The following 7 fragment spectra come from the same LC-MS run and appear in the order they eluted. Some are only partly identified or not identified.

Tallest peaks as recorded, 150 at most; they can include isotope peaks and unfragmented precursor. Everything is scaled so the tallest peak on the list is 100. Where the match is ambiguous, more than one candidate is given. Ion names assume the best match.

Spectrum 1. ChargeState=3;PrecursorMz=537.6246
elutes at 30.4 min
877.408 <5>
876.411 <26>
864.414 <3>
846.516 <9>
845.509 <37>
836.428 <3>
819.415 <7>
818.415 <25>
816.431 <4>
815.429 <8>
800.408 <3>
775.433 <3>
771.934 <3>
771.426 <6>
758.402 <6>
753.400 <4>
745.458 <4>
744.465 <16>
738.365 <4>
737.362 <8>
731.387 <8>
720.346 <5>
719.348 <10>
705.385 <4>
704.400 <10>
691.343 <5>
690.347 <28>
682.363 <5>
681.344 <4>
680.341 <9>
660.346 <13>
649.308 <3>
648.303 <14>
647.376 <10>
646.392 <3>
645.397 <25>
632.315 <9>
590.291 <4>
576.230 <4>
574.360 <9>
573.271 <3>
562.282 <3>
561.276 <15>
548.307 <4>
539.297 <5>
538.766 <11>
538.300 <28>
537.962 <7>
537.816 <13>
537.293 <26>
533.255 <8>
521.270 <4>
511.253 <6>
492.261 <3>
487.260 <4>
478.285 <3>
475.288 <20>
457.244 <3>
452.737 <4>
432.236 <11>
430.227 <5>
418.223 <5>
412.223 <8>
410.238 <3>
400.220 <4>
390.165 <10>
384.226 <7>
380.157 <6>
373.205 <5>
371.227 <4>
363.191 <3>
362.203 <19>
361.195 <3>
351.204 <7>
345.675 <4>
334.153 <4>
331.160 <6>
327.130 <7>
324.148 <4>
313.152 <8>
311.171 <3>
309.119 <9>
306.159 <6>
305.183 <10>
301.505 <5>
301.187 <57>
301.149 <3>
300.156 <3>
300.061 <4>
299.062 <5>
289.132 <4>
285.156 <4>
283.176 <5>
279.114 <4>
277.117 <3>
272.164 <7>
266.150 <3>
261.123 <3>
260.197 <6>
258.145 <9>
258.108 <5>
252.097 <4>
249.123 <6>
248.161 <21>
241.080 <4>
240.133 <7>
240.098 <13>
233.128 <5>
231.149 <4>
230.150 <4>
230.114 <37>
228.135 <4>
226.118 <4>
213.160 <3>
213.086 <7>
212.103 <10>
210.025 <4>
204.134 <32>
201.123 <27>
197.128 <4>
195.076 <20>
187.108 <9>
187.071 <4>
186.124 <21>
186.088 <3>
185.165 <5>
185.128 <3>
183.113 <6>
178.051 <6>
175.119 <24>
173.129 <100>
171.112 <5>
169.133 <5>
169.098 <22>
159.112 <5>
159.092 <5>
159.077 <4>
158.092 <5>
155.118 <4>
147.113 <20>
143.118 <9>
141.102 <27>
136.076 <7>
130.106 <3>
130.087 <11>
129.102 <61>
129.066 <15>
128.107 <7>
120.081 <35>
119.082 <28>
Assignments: 120.08 immonium F; 129.10 y1-H2O; 130.09 y1-NH3; 130.11 y1-H2O 13C; 147.11 y1; 158.09 b2-H2O²⁺; 230.15 y2-H2O; 248.16 y2; 363.19 y3; 511.25 b9²⁺; 573.27 b5-NH3; 590.29 b5; 647.38 y6; 682.36 b12²⁺; 719.35 b6-H2O; 720.35 b6-H2O 13C; 737.36 b6; 738.37 b6 13C; 758.40 y7-NH3; 775.43 y7; 818.42 b7-H2O; 819.42 b7-H2O 13C; 836.43 b7
Proposed sequence: K(cam)FEAGFVQGVKDTK (30%) / (cam)-KFEAGFVQGVKDTK (5%)
Positional isomers that this scan does not fully resolve.

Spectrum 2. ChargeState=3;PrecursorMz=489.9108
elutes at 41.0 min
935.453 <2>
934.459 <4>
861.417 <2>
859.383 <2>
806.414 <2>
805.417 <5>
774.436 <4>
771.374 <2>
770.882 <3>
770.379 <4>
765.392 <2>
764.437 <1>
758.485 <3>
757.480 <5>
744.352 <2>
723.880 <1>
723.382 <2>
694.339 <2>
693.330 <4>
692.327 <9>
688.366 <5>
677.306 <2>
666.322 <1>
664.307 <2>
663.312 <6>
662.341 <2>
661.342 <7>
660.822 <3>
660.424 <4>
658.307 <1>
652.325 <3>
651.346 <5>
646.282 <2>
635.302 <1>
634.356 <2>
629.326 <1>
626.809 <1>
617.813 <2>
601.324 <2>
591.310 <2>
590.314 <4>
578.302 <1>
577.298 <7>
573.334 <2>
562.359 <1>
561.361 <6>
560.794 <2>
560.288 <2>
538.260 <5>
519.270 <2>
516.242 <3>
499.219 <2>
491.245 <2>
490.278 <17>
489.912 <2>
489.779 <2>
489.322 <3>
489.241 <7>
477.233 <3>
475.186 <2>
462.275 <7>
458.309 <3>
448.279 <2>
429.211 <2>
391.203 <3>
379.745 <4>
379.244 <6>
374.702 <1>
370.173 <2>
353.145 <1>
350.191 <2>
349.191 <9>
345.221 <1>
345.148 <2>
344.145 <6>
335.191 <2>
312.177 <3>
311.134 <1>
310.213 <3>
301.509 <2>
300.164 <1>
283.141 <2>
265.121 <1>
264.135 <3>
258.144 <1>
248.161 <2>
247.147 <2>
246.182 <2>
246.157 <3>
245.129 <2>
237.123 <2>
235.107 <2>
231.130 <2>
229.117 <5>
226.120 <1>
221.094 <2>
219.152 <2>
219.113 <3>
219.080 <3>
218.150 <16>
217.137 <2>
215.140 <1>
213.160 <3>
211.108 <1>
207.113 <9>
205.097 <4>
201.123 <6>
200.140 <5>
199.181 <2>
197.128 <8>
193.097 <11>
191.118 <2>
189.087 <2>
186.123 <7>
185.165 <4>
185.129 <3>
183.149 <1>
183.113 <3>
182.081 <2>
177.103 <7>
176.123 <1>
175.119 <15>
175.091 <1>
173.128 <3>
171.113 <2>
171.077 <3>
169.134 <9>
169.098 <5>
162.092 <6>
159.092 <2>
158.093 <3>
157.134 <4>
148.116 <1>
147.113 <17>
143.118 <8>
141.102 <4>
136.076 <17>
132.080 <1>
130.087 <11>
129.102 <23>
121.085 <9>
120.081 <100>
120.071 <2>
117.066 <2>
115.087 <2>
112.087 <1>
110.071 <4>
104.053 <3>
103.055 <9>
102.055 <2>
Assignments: 102.06 immonium E; 104.05 immonium M; 120.08 immonium F; 121.09 immonium F 13C; 129.10 y1-H2O; 130.09 y1-NH3; 147.11 y1; 148.12 y1 13C; 200.14 y2-H2O; 201.12 y2-NH3; 207.11 a2; 218.15 y2; 219.15 y2 13C; 235.11 b2; 344.15 int(IDD); 345.15 int(IDD) 13C; 349.19 y3; 350.19 y3 13C; 429.21 int(NK(cam)E); 462.28 y4; 475.19 int(DDLM); 489.91 precursor³⁺; 516.24 int(SNK(cam)E); 560.29 y9²⁺; 560.79 y9²⁺ 13C; 577.30 y5; 578.30 y5 13C; 646.28 b5-NH3; 660.82 y11²⁺; 663.31 b5; 692.33 y6; 693.33 y6 13C; 694.34 y6 13C2; 805.42 y7; 806.41 y7 13C; 934.46 y8; 935.45 y8 13C
Proposed sequence: FSNK(cam)EIDDLMAK (80%) / (cam)-FSNKEIDDLMAK (5%)
Positional isomers that this scan does not fully resolve.

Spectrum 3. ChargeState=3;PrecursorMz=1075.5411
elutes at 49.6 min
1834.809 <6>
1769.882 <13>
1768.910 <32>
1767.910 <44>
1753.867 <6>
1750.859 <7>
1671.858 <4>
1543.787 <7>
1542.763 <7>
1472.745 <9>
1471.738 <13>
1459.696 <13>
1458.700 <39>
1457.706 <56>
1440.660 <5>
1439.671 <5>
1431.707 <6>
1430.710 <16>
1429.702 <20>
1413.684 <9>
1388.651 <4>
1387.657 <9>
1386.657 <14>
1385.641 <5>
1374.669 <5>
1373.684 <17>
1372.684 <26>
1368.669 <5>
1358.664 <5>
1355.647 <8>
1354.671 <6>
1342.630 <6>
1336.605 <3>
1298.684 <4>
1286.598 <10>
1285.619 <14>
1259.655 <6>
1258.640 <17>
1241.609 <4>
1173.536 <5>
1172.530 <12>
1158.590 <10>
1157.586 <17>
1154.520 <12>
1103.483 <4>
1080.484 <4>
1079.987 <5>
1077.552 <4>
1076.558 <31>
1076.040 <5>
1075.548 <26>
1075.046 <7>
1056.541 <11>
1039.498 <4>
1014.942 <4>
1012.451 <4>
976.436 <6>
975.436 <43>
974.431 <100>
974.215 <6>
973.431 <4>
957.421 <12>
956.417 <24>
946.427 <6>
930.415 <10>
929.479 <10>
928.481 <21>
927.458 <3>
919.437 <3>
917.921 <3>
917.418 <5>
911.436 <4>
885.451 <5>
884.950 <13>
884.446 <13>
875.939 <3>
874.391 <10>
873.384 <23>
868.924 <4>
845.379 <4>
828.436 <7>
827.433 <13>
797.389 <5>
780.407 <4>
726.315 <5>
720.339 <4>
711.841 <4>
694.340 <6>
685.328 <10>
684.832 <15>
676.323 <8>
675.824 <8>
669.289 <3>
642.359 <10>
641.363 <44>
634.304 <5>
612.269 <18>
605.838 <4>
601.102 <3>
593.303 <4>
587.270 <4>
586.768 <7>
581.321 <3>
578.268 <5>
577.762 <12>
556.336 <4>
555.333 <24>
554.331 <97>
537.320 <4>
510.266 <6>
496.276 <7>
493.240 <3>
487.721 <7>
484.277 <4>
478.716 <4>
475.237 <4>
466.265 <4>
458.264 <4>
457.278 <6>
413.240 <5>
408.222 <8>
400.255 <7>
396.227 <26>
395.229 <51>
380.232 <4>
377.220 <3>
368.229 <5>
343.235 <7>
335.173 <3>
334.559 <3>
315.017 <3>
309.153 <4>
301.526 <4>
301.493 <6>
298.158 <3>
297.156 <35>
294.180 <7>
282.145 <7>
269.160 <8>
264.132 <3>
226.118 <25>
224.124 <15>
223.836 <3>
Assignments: 226.12 int(APG); 269.16 y6-NH3²⁺; 297.16 int(APGA); 298.16 int(APGA) 13C; 309.15 int(PGGP); 343.24 y3; 400.26 y4; 408.22 int(PGGPV); 413.24 int(TPTL); 457.28 y5; 478.72 b9-H2O²⁺; 484.28 int(PTLTA); 487.72 b9²⁺; 510.27 int(PGAAVN); 554.33 y6; 555.33 y6 13C; 556.34 y6 13C2; 577.76 b11-H2O²⁺; 578.27 b11-H2O²⁺ 13C; 586.77 b11²⁺; 587.27 b11²⁺ 13C; 612.27 b5; 634.30 b12-H2O²⁺; 641.36 y7; 669.29 b6; 684.83 b13-H2O²⁺; 685.33 b13-H2O²⁺ 13C; 720.34 b14-H2O²⁺; 726.32 b7; 797.39 b16-H2O²⁺; 827.43 y8; 828.44 y8 13C; 868.92 b18-NH3²⁺; 873.38 b8; 874.39 b8 13C; 875.94 y18-NH3²⁺; 884.45 y18²⁺; 884.95 y18²⁺ 13C; 885.45 y18²⁺ 13C2; 928.48 y9; 929.48 y9 13C; 956.42 b9-H2O; 957.42 b9-H2O 13C; 974.43 b9; 975.44 b9 13C; 976.44 b9 13C2; 1039.50 y10-NH3; 1056.54 y10; 1154.52 b11-H2O; 1157.59 y11; 1158.59 y11 13C; 1172.53 b11; 1173.54 b11 13C; 1241.61 y12-NH3; 1258.64 y12; 1285.62 b12; 1354.67 y13-H2O; 1355.65 y13-NH3; 1358.66 a13; 1368.67 b13-H2O; 1372.68 y13; 1373.68 y13 13C; 1386.66 b13; 1387.66 b13 13C; 1388.65 b13 13C2; 1429.70 a14; 1430.71 a14 13C; 1431.71 a14 13C2; 1439.67 b14-H2O; 1457.71 b14; 1458.70 b14 13C; 1459.70 b14 13C2; 1471.74 y14; 1472.75 y14 13C; 1542.76 y15; 1750.86 y18-NH3; 1753.87 b18; 1767.91 y18; 1768.91 y18 13C
Proposed sequence: (cam)-GPREDGGFTPTLTAPGAAVNTTQTWSPGGPVK (55%) / GPRE(cam)DGGFTPTLTAPGAAVNTTQTWSPGGPVK (10%) / GPRED(cam)GGFTPTLTAPGAAVNTTQTWSPGGPVK (5%)
Positional isomers that this scan does not fully resolve.

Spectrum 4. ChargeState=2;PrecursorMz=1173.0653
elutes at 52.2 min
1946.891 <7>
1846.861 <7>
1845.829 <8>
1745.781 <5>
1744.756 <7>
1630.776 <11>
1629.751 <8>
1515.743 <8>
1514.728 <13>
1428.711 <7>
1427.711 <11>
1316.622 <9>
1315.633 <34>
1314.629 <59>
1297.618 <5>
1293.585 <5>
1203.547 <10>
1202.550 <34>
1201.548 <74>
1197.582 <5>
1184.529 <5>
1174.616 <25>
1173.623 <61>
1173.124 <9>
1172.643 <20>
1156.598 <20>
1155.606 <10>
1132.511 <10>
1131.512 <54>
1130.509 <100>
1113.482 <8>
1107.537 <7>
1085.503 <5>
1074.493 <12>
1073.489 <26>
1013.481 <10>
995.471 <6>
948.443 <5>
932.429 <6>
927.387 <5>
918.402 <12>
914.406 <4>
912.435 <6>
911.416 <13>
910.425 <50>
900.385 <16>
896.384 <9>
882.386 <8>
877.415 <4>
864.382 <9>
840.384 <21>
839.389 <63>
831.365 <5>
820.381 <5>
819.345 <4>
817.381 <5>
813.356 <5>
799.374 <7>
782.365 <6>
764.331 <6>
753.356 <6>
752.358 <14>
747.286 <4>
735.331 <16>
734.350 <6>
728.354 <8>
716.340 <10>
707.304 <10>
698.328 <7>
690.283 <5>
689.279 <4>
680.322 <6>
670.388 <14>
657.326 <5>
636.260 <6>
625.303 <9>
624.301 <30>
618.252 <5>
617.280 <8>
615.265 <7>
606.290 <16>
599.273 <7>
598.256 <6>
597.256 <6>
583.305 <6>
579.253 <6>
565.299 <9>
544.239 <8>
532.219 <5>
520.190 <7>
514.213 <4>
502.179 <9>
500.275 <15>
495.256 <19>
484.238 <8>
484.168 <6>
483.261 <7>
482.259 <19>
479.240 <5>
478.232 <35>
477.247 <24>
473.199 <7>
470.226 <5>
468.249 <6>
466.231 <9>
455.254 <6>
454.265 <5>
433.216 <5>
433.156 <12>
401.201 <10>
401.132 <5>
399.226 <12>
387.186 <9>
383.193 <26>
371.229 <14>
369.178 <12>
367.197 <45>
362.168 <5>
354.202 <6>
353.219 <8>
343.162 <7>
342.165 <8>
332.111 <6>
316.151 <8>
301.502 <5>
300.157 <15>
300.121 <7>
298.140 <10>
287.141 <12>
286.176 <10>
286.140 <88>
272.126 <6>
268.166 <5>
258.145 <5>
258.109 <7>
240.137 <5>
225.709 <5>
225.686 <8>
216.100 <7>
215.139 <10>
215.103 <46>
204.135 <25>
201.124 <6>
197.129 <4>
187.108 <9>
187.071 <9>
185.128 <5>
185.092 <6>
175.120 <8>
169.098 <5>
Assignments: -
Proposed sequence: unassigned

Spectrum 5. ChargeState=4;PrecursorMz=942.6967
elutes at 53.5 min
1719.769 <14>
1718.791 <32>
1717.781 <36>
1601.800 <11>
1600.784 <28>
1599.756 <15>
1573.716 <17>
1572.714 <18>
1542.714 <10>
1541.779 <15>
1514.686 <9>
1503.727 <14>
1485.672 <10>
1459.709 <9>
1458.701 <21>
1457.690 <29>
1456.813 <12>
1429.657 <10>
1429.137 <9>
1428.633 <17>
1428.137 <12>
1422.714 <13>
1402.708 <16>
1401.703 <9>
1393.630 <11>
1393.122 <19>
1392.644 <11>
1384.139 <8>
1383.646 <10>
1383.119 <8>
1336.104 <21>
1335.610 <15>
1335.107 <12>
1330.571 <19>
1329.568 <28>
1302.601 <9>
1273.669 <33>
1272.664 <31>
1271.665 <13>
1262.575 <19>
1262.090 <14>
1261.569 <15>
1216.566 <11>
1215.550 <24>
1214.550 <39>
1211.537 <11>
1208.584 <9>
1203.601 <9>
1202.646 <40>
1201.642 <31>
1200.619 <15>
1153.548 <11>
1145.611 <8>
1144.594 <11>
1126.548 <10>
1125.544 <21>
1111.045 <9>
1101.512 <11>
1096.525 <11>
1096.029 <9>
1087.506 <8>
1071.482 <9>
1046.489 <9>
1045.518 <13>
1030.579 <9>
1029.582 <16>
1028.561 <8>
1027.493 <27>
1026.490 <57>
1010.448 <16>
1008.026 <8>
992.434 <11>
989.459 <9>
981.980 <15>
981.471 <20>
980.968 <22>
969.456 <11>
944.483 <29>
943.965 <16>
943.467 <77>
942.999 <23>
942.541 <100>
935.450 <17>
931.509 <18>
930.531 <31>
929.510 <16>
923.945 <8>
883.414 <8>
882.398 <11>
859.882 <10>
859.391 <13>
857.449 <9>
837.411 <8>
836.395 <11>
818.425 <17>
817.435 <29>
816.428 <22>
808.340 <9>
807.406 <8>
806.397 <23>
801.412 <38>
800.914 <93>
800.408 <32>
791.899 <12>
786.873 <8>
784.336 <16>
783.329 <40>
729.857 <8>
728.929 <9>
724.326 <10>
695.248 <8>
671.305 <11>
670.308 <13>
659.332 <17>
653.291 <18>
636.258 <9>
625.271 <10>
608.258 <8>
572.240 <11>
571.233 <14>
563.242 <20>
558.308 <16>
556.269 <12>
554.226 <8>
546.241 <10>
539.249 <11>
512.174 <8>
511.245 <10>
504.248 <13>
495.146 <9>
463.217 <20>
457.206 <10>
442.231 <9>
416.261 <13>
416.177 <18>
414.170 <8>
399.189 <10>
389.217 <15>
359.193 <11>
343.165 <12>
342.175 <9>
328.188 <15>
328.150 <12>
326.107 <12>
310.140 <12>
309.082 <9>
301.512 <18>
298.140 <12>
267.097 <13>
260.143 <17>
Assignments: 328.19 b3; 359.19 y3; 442.23 b4; 539.25 b5-NH3; 556.27 b5; 653.29 b6-NH3; 659.33 y6; 670.31 b6; 671.31 b6 13C; 724.33 b7-NH3; 786.87 y14²⁺; 806.40 y7; 807.41 y7 13C; 923.95 y16-NH3²⁺; 969.46 y8; 980.97 y17²⁺; 981.47 y17²⁺ 13C; 981.98 y17²⁺ 13C2; 1026.49 y9; 1027.49 y9 13C; 1071.48 y28³⁺; 1101.51 y19-H2O²⁺; 1125.54 y10; 1126.55 y10 13C; 1208.58 y21-H2O²⁺; 1383.65 y12-NH3; 1457.69 y13; 1458.70 y13 13C; 1459.71 y13 13C2; 1572.71 y14; 1573.72 y14 13C
Proposed sequence: VDLNNNADFTDDTLMKPYKN(deam)GFQVGYFGKDDPK (85%)
Mods: deamidation on N20
Calculated monoisotopic mass: 3766.7461 Da
Mass error: +3.1 ppm

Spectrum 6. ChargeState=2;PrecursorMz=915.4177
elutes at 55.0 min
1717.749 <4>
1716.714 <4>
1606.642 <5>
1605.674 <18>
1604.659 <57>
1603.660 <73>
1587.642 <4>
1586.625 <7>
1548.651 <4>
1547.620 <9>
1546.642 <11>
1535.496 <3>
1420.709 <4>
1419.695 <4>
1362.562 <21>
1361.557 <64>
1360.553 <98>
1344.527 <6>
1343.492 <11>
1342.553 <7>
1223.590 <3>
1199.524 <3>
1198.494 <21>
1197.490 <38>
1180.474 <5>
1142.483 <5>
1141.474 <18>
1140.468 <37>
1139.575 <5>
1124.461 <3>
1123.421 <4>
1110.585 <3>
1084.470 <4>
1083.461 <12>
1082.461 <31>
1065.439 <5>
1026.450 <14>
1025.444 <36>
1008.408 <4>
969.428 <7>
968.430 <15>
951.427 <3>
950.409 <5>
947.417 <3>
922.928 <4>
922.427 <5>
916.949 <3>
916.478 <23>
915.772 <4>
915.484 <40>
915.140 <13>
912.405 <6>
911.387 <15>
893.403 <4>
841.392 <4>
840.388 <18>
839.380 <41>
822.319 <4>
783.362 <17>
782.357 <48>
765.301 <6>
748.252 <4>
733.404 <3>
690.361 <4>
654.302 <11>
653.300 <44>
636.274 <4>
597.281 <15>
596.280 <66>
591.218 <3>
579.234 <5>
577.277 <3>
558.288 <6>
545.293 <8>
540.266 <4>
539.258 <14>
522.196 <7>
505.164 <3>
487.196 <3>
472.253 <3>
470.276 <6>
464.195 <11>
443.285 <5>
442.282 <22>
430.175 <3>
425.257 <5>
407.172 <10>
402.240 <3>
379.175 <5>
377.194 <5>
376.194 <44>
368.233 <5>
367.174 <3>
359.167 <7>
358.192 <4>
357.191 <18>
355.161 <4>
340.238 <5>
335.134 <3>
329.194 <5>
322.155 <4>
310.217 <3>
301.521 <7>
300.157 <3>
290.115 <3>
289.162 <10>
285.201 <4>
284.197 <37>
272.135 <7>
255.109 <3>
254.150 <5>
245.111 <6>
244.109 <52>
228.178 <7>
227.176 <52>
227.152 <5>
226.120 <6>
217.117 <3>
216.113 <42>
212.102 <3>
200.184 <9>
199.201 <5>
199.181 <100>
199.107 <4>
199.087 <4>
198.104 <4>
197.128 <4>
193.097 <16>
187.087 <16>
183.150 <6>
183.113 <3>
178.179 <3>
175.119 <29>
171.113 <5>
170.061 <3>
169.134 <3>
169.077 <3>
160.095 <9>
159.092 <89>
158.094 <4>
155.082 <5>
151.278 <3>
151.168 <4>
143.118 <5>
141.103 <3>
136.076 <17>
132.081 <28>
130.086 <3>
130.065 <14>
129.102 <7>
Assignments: 136.08 immonium Y; 143.12 int(LG-CO); 158.09 y1-NH3; 159.09 immonium W; 160.10 immonium W 13C; 171.11 int(LG); 175.12 y1; 199.18 a2; 200.18 a2 13C; 216.11 int(GW-CO); 217.12 int(GW-CO) 13C; 227.18 b2; 228.18 b2 13C; 244.11 int(GW); 245.11 int(GW) 13C; 272.14 y2-NH3; 284.20 b3; 285.20 b3 13C; 289.16 y2; 357.19 int(LGW); 358.19 int(LGW) 13C; 359.17 y3-NH3; 376.19 y3; 377.19 y3 13C; 407.17 int(GWY); 430.18 int(E(cam)WG); 442.28 a4; 443.29 a4 13C; 470.28 b4; 487.20 int(NE(cam)W); 522.20 int(GWYD); 539.26 y4; 540.27 y4 13C; 596.28 y5; 597.28 y5 13C; 765.30 y11-NH3²⁺; 782.36 y6; 783.36 y6 13C; 950.41 y7-H2O; 968.43 y7; 969.43 y7 13C; 1065.44 y8-NH3; 1082.46 y8; 1083.46 y8 13C; 1084.47 y8 13C2; 1180.47 y9-NH3; 1197.49 y9; 1198.49 y9 13C; 1342.55 y10-H2O; 1360.55 y10; 1361.56 y10 13C; 1362.56 y10 13C2; 1546.64 y11; 1586.63 y12-NH3; 1603.66 y12; 1604.66 y12 13C; 1605.67 y12 13C2
Proposed sequence: ILGWYDNE(cam)WGYSNR (50%) / ILGWYD(cam)NEWGYSNR (10%)
Positional isomers that this scan does not fully resolve.

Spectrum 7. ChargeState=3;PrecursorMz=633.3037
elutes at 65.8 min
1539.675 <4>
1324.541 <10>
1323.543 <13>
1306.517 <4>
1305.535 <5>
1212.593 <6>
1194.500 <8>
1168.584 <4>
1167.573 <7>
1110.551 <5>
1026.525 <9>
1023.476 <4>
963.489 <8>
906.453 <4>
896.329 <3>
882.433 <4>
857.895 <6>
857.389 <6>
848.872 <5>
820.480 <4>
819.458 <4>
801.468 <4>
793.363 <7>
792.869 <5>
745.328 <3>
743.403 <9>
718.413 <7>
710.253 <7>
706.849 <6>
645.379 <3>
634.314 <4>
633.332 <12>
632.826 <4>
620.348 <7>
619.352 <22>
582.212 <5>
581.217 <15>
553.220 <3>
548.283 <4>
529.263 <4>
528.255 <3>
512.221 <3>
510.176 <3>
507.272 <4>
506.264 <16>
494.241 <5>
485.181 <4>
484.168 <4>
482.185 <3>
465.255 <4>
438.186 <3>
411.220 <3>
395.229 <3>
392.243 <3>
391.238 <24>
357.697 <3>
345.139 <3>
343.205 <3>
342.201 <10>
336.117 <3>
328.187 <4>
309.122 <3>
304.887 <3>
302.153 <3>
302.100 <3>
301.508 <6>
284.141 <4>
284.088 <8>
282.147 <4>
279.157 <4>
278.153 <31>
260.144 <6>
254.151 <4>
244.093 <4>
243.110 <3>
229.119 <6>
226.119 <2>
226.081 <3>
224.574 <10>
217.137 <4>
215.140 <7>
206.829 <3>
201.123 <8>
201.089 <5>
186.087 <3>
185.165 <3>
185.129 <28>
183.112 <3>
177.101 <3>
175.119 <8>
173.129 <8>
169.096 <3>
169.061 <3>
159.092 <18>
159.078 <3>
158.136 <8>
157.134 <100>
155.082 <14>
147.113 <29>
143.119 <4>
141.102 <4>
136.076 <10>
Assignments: -
Proposed sequence: unidentified

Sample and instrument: The sample was taken from Streptomyces peucetius subsp. caesius. The industrial Streptomyces peucetius strain G001 was engineered with aclarubicin and rhodomycin pathway genes and a dnrS deletion to produce N,N-dimethylated anthracyclines. Label-free quantitative proteomics of the engineered strain MAG304, grown in E1 medium and harvested after 2, 3 or 4 days, was used to check whether the P450 DoxA is abundant enough. The protease here was trypsin. Recorded with HCD fragmentation (instrument: Q Exactive HF).